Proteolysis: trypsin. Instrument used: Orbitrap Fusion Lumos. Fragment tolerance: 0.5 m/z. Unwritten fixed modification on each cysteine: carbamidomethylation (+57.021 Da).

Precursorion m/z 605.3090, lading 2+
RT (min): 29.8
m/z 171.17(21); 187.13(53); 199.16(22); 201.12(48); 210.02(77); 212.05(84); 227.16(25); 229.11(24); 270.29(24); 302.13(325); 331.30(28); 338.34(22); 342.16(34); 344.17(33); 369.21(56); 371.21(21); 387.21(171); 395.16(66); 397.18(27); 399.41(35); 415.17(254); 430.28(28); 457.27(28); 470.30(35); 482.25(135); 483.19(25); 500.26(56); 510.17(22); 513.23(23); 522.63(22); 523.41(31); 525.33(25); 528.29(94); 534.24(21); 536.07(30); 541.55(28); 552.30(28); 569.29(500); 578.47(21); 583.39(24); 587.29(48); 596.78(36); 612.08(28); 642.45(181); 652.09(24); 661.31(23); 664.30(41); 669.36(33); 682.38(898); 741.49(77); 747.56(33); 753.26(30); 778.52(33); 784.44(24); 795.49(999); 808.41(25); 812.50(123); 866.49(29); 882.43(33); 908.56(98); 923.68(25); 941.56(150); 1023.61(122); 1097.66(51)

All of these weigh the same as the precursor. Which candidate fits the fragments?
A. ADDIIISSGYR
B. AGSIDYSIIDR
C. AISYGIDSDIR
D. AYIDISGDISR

ADDIIISSGYR, candidate A. Count the b and y ions that match: 13 for A, 2 for B, 1 for C and 1 for D.

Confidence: 0.99
Marked peaks: b2 at 187.13, b3 at 302.13, y2 at 338.34, a4 at 387.21, y3 at 395.16, b4-H2O at 397.18, b4 at 415.17, y4 at 482.25, y4 M+1 at 483.19, a5 at 500.26, b5 at 528.29, y5-NH3 at 552.30, y5 at 569.29, y6-H2O at 664.30, y6 at 682.38, y7-NH3 at 778.52, y7 at 795.49, y8 at 908.56, y9 at 1023.61